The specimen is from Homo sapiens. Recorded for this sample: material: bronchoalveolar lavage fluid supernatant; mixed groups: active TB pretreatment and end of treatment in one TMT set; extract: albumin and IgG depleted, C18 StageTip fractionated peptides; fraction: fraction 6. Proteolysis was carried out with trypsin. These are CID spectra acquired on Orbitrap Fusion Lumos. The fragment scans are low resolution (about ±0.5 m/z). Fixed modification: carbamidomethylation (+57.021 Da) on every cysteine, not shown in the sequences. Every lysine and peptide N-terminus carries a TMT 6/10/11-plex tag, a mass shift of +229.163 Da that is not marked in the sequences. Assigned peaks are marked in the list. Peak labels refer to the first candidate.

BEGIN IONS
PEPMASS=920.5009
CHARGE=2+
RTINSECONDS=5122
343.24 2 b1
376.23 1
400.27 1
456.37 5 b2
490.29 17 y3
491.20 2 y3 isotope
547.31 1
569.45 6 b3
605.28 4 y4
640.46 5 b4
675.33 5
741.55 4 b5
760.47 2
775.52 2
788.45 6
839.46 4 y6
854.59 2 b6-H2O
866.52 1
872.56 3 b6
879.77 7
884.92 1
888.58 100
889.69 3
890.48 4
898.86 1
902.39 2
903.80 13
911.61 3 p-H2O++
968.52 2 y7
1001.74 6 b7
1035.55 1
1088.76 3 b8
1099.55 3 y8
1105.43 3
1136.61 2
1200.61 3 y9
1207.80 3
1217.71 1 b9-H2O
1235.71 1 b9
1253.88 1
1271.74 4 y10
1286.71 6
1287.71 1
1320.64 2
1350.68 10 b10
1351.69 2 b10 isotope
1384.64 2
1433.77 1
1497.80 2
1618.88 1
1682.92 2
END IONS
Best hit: LLLATMESM[+15.9949]N[+0.9840]GGK
Estimated confidence: almost certain, 99%
Modifications: oxidation on M9 and deamidation on N10
Formula: C73[13C]8H140N16[15N]2O25S2
Calculated monoisotopic mass: 1838.9888 Da
Mass error: -0.8 ppm
Share of listed intensity explained: 34%
Observed mass: 1838.987 Da